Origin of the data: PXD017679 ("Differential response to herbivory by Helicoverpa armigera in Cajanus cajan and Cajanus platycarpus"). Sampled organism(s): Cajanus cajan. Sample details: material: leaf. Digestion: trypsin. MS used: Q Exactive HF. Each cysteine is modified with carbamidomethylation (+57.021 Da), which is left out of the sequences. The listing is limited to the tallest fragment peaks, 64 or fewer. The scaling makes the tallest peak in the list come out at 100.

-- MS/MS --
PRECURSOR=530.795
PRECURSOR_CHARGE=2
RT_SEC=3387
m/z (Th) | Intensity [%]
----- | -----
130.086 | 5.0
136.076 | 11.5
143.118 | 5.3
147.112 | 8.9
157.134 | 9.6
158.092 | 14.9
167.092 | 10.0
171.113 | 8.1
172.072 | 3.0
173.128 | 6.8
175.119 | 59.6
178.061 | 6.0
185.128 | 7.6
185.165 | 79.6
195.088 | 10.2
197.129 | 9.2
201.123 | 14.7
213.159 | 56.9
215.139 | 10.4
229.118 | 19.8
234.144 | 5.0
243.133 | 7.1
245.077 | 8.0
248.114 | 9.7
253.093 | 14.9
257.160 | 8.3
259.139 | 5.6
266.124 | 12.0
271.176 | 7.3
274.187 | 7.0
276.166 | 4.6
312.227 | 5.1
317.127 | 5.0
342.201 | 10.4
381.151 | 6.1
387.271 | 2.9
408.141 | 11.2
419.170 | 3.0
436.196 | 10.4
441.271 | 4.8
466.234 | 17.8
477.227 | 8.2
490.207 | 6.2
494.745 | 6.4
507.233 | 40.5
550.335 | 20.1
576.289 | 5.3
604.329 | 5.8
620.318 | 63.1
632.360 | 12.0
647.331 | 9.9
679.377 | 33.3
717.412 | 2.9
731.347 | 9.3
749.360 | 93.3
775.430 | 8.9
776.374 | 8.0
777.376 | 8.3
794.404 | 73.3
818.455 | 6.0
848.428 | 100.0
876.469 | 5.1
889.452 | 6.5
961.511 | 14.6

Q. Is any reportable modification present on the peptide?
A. Nope.

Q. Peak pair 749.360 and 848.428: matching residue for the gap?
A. For a gap of 99.068, the match is valine (V), with residue mass 99.068.

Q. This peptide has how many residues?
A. 9 residues in total.

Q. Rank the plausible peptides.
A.
1) VLVEIACTR - 0.99

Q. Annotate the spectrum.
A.
mz,ion
175.119,y1 +R
276.166,y2 +T
436.196,y3 +C
507.233,y4 +A
620.318,y5 +I
749.360,y6 +E
848.428,y7 +V
961.511,y8 +L
213.159,b2 +VL
312.227,b3 +V
441.271,b4 +E
158.092,y1-NH3
259.139,y2-NH3
419.170,y3-NH3
490.207,y4-NH3
731.347,y6-H2O
185.165,a2
157.134,internal-IA-CO
185.128,internal-IA
201.123,internal-VE-CO
215.139,internal-EI-CO
229.118,internal-VE
243.133,internal-EI
342.201,internal-LVE

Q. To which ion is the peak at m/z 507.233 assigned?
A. The peak at m/z 507.233 is assigned to y4, which represents the last 4 residues (ACTR), charge 1+.

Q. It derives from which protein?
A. Annexin (KK1_005152, A0A151TZU4), residues 105 to 113.

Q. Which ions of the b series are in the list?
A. b2, b3 and b4.